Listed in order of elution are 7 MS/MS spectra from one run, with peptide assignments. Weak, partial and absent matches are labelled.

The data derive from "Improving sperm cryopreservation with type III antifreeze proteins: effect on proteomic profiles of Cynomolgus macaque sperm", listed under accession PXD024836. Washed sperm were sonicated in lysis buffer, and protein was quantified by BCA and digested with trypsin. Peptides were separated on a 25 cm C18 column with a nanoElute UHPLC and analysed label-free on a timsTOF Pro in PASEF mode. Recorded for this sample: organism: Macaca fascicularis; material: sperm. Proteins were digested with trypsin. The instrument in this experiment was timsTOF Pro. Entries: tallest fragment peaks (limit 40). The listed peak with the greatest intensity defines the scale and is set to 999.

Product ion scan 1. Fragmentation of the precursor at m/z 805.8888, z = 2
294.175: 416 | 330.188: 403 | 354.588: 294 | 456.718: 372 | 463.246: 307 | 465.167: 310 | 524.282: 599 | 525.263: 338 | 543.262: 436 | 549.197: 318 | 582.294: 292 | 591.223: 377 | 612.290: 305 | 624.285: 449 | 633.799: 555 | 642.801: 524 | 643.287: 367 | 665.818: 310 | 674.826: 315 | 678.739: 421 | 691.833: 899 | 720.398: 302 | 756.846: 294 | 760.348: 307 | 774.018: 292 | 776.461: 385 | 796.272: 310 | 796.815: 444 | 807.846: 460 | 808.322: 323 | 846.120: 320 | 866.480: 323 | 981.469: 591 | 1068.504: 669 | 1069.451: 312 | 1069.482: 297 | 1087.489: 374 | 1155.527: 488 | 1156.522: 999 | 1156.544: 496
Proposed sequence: EVVQSSNTNQMVFK
Confidence in the match: 90%
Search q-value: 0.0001
Annotated peaks:
- 294.175: y2
- 524.282: y4
- 525.263: b5-H2O
- 612.290: b6-H2O
- 691.833: y12^2
- 981.469: y8
- 1068.504: y9
- 1069.482: b10-H2O
- 1087.489: b10
- 1155.527: y10

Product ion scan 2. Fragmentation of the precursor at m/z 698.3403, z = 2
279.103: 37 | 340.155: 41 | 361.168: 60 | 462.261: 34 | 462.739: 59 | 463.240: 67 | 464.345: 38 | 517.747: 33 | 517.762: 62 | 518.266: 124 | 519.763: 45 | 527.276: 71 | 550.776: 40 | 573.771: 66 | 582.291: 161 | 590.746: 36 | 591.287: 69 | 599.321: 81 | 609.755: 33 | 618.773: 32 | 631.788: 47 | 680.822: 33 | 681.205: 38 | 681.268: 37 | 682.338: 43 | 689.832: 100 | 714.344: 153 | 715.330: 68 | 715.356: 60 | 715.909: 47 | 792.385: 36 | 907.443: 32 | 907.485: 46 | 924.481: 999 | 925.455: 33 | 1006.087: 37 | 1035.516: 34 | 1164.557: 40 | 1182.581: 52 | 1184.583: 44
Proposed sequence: DVEQPLDHSSLR
Confidence in the match: 85%
Close rivals: another sequence or form, 15%
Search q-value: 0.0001
Annotated peaks:
- 462.261: y4
- 462.739: y8^2
- 463.240: y8^2 isotope
- 517.762: y9-H2O^2
- 518.266: y9-NH3^2
- 582.291: y5-NH3
- 591.287: y10^2
- 599.321: y5
- 682.338: b6
- 689.832: prec-NH3^2
- 714.344: y6
- 907.443: y8-NH3
- 924.481: y8
- 1035.516: y9-NH3
- 1164.557: y10-NH3

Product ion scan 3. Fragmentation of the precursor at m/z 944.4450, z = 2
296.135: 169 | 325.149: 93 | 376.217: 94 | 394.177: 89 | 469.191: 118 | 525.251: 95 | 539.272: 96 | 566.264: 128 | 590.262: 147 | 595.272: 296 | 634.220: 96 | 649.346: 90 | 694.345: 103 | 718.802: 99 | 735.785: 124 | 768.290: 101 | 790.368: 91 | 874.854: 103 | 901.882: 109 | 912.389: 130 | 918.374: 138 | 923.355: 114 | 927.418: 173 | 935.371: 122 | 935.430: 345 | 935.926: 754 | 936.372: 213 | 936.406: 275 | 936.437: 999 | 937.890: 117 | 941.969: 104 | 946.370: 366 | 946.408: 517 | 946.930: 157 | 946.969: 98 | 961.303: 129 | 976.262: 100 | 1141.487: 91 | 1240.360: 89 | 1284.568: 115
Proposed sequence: QQGINAVNQEAMNNTQK
Confidence in the match: 45%
Close rivals: another sequence or form, 55%
Annotated peaks:
- 296.135: b3-H2O
- 376.217: y3
- 595.272: b6-NH3
- 694.345: b7-NH3
- 935.430: y8
- 935.926: prec-NH3^2
- 936.437: b9-NH3

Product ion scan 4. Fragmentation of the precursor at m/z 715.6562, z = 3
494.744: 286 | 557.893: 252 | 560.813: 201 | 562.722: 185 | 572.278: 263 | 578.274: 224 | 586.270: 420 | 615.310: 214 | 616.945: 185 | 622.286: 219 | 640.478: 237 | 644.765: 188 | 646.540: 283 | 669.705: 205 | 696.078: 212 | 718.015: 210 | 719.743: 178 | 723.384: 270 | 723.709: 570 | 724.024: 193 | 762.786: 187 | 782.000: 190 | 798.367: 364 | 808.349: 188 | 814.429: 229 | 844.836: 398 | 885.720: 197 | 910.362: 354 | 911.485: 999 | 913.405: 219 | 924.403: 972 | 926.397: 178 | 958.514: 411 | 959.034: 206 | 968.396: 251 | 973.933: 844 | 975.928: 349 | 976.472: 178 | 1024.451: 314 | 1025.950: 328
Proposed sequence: PTVYNSPTDKEDYMTDLR
Confidence in the match: 70%
Close rivals: another sequence or form, 30%
Annotated peaks:
- 798.367: y6
- 913.405: y7
- 924.403: y15^2
- 973.933: y16^2
- 1024.451: y17^2

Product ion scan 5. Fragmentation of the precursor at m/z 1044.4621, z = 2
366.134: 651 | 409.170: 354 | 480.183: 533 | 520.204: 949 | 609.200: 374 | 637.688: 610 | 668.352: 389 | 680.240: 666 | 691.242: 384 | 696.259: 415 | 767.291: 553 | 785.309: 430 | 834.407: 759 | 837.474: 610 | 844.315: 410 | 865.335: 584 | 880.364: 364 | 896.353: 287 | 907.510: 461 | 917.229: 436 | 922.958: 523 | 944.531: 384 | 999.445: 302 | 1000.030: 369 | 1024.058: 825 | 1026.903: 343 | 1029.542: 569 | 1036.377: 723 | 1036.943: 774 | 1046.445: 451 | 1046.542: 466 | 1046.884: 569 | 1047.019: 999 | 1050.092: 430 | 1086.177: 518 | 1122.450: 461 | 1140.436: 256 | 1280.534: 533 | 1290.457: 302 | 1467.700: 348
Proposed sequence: YMESNAAQ[Deamidated]YSPEALASVQK
Confidence in the match: 40%
Close rivals: another sequence or form, 60%
Annotated peaks:
- 696.259: b6
- 767.291: b7
- 896.353: b8
- 1029.542: y10

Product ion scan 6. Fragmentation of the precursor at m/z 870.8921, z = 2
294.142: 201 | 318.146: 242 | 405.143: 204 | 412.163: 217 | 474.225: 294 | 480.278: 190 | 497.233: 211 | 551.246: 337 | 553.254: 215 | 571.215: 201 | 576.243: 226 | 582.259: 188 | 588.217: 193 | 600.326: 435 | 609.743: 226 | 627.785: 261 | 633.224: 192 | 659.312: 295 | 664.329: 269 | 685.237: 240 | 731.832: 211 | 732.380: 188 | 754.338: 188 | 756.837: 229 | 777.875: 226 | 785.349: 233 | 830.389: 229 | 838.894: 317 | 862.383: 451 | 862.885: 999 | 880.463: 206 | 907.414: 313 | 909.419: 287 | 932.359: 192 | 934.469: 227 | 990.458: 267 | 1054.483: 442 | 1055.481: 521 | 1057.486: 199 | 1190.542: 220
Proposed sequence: WGTQDVFQDIQEM[Oxidation]K
Confidence in the match: 75%
Close rivals: another sequence or form, 25%
Annotated peaks:
- 405.143: internal QEM[Oxidation]
- 551.246: y4
- 571.215: b5-NH3
- 664.329: y5
- 838.894: prec-CH4SO^2
- 862.383: prec-NH3^2
- 907.414: y7
- 1054.483: y8
- 1055.481: y8 isotope
- 1190.542: b10

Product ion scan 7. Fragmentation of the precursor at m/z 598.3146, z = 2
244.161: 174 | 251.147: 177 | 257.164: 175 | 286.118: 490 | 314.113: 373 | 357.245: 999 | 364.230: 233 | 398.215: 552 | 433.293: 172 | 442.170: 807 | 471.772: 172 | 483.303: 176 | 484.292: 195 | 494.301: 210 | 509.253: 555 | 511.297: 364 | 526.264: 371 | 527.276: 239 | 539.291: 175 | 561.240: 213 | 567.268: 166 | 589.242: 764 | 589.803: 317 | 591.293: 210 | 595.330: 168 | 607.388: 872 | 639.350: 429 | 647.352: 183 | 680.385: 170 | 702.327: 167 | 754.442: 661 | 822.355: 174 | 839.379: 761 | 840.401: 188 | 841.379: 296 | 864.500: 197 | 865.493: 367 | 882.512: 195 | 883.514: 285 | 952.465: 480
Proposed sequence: C[Pyro-carbamidomethyl]GIQFLHLPK
Confidence in the match: 70%
Close rivals: another sequence or form, 30%
Annotated peaks:
- 244.161: y2
- 251.147: internal LH
- 286.118: a3
- 314.113: b3
- 357.245: y3
- 364.230: internal LHL
- 398.215: internal FLH
- 442.170: b4
- 494.301: y4
- 511.297: internal FLHL
- 561.240: a5
- 589.242: b5
- 589.803: prec-NH3^2
- 607.388: y5
- 702.327: b6
- 754.442: y6
- 822.355: b7-NH3
- 839.379: b7
- 865.493: y7-NH3
- 882.512: y7
- 952.465: b8